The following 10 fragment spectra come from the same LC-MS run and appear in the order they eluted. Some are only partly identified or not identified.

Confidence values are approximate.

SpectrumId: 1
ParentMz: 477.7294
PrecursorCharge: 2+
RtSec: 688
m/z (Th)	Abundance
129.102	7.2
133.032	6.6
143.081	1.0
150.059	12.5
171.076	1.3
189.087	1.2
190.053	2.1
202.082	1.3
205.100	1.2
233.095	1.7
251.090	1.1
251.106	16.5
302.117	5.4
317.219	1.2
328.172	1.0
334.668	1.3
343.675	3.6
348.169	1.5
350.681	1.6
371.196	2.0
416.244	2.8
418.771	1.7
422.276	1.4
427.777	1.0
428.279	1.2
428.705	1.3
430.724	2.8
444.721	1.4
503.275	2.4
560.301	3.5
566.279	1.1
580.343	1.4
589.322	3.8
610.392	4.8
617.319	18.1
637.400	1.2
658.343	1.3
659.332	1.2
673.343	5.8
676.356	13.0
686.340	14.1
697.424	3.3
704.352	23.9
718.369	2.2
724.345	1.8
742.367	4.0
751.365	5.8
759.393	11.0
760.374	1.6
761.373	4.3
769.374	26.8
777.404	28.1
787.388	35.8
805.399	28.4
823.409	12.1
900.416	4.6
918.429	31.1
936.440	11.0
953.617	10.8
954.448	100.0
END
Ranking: {"RKMSGGSTM": "99%"}
Bond coverage: 6 of 8 | From protein: LIM domain-binding protein 1 (LDB1, Q86U70)
Fragment assignments: 150.059 = y1 | 202.082 = SGG internal | 233.095 = y2-18 | 251.106 = y2 | 343.675 = b7-18^2 | 416.244 = b3 | 503.275 = b4 | 560.301 = b5 | 589.322 = a6 | 617.319 = b6 | 676.356 = a7 | 686.340 = b7-18 | 704.352 = b7 | 777.404 = a8 | 787.388 = b8-18 | 805.399 = b8 | 954.448 = prec
Likely also present: KKSPPVKAV, 2+, precursor 477.31. Ions: 317.219 = y3 | 610.392 = y6 | 637.400 = b6 | 697.424 = y7

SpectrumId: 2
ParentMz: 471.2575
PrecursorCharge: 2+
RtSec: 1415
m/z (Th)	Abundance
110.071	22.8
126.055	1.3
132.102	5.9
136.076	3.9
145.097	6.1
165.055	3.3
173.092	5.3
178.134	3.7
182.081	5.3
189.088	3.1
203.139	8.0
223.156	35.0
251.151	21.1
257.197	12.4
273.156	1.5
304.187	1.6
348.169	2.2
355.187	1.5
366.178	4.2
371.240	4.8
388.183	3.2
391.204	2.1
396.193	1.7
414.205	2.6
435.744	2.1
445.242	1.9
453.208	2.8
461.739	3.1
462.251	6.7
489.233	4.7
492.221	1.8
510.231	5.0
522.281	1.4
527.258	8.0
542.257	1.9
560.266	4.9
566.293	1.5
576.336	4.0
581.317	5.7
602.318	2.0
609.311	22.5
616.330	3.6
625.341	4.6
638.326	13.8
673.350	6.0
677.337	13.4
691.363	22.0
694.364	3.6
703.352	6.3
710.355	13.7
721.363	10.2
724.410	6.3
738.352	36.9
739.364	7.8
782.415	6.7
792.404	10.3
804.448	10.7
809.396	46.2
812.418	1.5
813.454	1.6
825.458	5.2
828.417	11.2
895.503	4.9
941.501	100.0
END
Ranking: {"HIDSGKTAL": "99%"}
Bond coverage: 8 of 8 | From protein: Selenocysteine-specific elongation factor (EEFSEC, P57772)
Fragment assignments: 110.071 = imm. H | 132.102 = y1 | 203.139 = y2 | 223.156 = a2 | 251.151 = b2 | 273.156 = SGK internal | 304.187 = y3 | 348.169 = b3-18 | 366.178 = b3 | 388.183 = DSGK internal | 453.208 = b4 | 462.251 = prec-18^2 | 492.221 = b5-18 | 510.231 = b5 | 576.336 = y6 | 638.326 = b6 | 673.350 = y7-18 | 691.363 = y7 | 721.363 = b7-18 | 792.404 = b8-18 | 804.448 = y8 | 941.501 = prec

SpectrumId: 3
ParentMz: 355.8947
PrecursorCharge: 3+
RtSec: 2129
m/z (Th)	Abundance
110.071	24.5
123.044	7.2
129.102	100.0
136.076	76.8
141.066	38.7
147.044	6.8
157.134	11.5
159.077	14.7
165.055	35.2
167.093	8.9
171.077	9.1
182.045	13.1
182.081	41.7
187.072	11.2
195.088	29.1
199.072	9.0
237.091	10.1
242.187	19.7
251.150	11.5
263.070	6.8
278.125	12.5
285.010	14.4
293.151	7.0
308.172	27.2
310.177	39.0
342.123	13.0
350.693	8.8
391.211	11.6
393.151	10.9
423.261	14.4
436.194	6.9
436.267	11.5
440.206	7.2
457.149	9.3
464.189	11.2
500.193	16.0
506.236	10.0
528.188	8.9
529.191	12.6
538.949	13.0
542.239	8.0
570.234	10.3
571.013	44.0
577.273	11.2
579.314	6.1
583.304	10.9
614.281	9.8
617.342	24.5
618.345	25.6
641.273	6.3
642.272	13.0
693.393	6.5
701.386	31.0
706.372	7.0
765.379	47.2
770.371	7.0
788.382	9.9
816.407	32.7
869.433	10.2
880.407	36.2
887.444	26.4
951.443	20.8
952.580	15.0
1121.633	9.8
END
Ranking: {"LKYKSKVSL": "40%", "KIKIPPVAEA": "5%"}
Fragment assignments under the best match: 136.076 = imm. Y | 242.187 = b2 | 952.580 = y8

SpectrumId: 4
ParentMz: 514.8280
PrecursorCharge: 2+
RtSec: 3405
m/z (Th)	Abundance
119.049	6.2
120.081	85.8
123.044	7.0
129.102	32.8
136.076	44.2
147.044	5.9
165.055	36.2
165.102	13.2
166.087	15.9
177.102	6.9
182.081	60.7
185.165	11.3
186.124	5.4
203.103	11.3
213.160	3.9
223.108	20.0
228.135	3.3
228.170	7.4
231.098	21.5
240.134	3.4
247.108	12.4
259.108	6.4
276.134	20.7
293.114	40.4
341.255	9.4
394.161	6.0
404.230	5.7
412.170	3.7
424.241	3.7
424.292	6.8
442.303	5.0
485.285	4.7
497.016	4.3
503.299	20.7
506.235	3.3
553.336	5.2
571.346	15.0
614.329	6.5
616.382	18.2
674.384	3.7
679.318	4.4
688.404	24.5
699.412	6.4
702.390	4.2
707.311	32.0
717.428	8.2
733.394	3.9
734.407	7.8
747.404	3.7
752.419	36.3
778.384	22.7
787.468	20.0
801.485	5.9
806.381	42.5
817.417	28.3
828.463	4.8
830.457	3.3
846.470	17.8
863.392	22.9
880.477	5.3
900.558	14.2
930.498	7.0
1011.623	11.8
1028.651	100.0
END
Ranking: {"KLVTELRGL": "90%"}
Bond coverage: 5 of 8 | From protein: Apolipoprotein B-100 (APOB, P04114)
Fragment assignments: 341.255 = b3 | 424.292 = b4-18 | 442.303 = b4 | 553.336 = b5-18 | 571.346 = b5 | 688.404 = y6 | 787.468 = y7 | 900.558 = y8 | 1028.651 = prec
Likely also present: FQKVITEY, 2+, precursor 514.28. Ions: 182.081 = y1 | 276.134 = b2 | 404.230 = b3 | 412.170 = y3 | 503.299 = b4 | 616.382 = b5 | 717.428 = b6 | 752.419 = y6 | 846.470 = b7 | 880.477 = y7

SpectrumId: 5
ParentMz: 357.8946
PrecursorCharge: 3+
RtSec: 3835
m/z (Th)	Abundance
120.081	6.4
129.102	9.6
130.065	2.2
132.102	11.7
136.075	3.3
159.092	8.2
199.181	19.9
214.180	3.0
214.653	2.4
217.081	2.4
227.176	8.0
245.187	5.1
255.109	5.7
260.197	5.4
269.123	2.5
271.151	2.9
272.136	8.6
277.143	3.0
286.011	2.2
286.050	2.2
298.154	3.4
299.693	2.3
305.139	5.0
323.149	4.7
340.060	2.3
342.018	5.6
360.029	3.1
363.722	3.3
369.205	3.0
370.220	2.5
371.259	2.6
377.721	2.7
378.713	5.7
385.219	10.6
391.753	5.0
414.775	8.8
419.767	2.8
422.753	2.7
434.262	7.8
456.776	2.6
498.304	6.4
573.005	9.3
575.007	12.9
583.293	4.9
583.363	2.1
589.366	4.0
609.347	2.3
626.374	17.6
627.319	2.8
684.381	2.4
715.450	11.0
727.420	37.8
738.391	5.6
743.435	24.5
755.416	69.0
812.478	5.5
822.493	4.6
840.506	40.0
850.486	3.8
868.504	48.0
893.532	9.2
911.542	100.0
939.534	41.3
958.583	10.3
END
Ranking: {"DRLLWKKL": "90%"}
Bond coverage: 6 of 7 | From protein: F-box only protein 32 (FBXO32, Q969P5)
Fragment assignments: 132.102 = y1 | 159.092 = imm. W | 255.109 = b2-17 | 260.197 = y2 | 272.136 = b2 | 385.219 = b3 | 498.304 = b4 | 684.381 = b5 | 812.478 = b6

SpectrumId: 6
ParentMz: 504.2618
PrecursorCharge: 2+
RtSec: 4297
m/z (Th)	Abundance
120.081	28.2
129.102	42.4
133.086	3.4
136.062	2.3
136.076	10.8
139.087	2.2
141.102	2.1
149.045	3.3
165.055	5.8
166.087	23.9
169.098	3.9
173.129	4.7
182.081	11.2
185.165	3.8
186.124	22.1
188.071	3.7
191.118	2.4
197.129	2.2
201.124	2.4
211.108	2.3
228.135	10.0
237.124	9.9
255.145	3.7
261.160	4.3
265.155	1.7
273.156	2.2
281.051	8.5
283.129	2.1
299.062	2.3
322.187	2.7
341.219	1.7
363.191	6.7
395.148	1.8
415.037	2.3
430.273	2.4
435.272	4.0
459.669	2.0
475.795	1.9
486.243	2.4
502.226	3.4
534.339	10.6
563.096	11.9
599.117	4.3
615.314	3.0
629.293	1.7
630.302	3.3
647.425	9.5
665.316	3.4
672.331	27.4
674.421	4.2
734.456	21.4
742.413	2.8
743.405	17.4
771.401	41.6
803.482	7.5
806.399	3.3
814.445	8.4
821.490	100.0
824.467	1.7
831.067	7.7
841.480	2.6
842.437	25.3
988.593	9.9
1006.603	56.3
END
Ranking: {"RTDEIGVAF": "98%"}
Bond coverage: 5 of 8 | From protein: Glycine--tRNA ligase (GARS1, P41250)
Fragment assignments: 120.081 = imm. F | 166.087 = y1 | 228.135 = GVA internal | 237.124 = y2 | 341.219 = IGVA internal | 502.226 = b4 | 615.314 = b5 | 672.331 = b6 | 743.405 = a7 | 771.401 = b7 | 814.445 = a8 | 842.437 = b8
Likely also present: GKSSLVLRF, 2+, precursor 503.81. Ions: 186.124 = b2 | 273.156 = b3 | 322.187 = y2 | 435.272 = y3 | 534.339 = y4 | 647.425 = y5 | 734.456 = y6 | 821.490 = y7

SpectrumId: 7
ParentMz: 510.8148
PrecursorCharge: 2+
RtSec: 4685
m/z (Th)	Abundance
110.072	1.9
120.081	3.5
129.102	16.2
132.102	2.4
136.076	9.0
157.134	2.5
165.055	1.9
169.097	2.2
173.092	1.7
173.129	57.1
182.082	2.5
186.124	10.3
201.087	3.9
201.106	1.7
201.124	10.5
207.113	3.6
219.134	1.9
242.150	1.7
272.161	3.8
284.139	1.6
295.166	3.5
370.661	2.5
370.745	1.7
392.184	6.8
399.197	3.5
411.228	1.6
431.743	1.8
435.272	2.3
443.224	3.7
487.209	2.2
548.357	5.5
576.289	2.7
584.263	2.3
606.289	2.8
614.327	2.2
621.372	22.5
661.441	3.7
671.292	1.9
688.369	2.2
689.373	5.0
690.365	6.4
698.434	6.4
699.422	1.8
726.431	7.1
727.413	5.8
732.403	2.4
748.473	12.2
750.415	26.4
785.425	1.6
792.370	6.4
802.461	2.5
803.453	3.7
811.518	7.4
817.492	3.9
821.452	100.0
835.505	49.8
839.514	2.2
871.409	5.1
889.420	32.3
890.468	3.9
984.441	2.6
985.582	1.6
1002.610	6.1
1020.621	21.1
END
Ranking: {"GKSSLFRIL": "75%", "GKSSLLLRF": "15%"}
Fragment assignments under the best match: 120.081 = imm. F | 132.102 = y1 | 169.097 = b2-17 | 186.124 = b2 | 548.357 = y4 | 661.441 = y5 | 748.473 = y6 | 817.492 = y7-18 | 835.505 = y7 | 1020.621 = prec
Likely also present: SLAEGRLYL, 2+, precursor 511.29. Ions: 201.124 = b2 | 272.161 = b3 | 295.166 = y2 | 614.327 = b6 | 621.372 = y5 | 727.413 = b7 | 750.415 = y6 | 821.452 = y7

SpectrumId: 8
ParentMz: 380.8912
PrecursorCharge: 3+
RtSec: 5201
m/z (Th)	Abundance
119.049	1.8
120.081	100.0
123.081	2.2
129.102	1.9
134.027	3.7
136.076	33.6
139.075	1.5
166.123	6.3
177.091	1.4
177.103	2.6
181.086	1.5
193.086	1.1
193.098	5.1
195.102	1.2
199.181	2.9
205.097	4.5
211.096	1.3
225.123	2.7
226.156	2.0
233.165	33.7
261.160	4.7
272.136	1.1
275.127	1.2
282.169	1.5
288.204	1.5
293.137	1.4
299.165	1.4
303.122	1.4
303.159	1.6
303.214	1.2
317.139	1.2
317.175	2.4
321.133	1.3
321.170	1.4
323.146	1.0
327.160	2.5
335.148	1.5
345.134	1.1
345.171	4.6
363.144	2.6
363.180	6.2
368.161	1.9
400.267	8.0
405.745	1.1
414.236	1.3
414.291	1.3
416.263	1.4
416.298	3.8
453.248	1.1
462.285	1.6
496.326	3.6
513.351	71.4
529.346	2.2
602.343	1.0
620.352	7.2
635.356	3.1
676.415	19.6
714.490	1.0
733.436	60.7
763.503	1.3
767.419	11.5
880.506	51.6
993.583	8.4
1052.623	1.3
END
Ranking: {"FLFGYPKRL": "99%"}
Bond coverage: 7 of 8 | From protein: Melanoma-associated antigen F1 (MAGEF1, Q9HAY2)
Fragment assignments: 120.081 = imm. F | 136.076 = imm. Y | 177.103 = FG-28 internal | 205.097 = FG internal | 226.156 = PK internal | 233.165 = a2 | 261.160 = b2 | 288.204 = y2 | 368.161 = FGY internal | 416.298 = y3 | 496.326 = y4-17 | 513.351 = y4 | 676.415 = y5 | 733.436 = y6 | 880.506 = y7 | 993.583 = y8

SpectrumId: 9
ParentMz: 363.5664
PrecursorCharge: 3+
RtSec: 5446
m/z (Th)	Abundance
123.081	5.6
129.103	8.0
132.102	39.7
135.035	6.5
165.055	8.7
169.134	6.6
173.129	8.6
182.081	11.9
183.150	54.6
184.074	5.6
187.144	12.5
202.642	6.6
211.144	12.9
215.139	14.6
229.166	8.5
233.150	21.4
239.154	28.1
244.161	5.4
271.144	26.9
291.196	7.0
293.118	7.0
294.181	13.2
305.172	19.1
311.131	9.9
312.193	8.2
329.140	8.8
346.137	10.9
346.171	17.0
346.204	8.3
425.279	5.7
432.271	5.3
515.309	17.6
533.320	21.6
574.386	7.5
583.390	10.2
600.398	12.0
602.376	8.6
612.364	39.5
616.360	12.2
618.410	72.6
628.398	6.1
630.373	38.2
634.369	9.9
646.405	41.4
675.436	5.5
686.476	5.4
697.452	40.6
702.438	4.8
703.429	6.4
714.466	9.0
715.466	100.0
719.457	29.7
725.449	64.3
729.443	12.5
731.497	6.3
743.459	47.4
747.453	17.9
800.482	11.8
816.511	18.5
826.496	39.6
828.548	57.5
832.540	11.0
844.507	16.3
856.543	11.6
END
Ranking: {"RKFTIPLTL": "99%"}
Bond coverage: 6 of 8 | From protein: Nucleotide sugar transporter SLC35D2 (SLC35D2, Q76EJ3)
Fragment assignments: 132.102 = y1 | 215.139 = y2-18 | 233.150 = y2 | 294.181 = TIP-18 internal | 312.193 = TIP internal | 425.279 = y4-18 | 432.271 = b3 | 515.309 = b4-18 | 533.320 = b4 | 618.410 = a5 | 628.398 = b5-18 | 646.405 = b5 | 715.466 = a6 | 725.449 = b6-18 | 743.459 = b6 | 828.548 = a7 | 856.543 = b7

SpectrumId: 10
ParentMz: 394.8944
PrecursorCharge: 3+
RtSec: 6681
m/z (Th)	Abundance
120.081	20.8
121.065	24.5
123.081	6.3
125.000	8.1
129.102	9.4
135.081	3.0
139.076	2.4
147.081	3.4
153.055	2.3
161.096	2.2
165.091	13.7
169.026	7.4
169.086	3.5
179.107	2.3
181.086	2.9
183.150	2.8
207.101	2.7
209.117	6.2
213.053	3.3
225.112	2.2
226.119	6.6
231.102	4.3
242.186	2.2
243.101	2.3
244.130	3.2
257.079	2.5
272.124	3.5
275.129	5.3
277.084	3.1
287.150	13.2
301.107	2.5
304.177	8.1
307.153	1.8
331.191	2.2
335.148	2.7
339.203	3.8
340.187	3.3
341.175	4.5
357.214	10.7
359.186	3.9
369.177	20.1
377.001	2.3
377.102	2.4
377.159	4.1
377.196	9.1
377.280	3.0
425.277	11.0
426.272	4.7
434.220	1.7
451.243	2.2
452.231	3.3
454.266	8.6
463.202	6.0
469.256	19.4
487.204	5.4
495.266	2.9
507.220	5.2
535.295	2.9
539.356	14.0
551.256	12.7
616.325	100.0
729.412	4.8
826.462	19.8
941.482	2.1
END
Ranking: {"IKDPLFRFF": "99%"}
Bond coverage: 6 of 8 | From protein: Cytoplasmic dynein 1 heavy chain 1 (DYNC1H1, Q14204)
Fragment assignments: 120.081 = imm. F | 242.186 = b2 | 244.130 = KD internal | 304.177 = FR internal | 339.203 = b3-18 | 340.187 = b3-17 | 357.214 = b3 | 426.272 = a4 | 451.243 = y3-18 | 452.231 = y3-17 | 454.266 = b4 | 469.256 = y3 | 535.295 = y8^2 | 616.325 = y4 | 729.412 = y5 | 826.462 = y6 | 941.482 = y7

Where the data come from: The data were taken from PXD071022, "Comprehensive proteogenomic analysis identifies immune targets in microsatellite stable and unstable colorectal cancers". Sampled organism(s): Homo sapiens. Conditions of this sample: material: primary tumor tissue (colon); clinical group: colorectal adenocarcinoma; extract: HLA class I peptides (W6/32 immunoprecipitation). Which protease was used? None; the peptides were measured undigested. Note that the instrument was Orbitrap Ascend.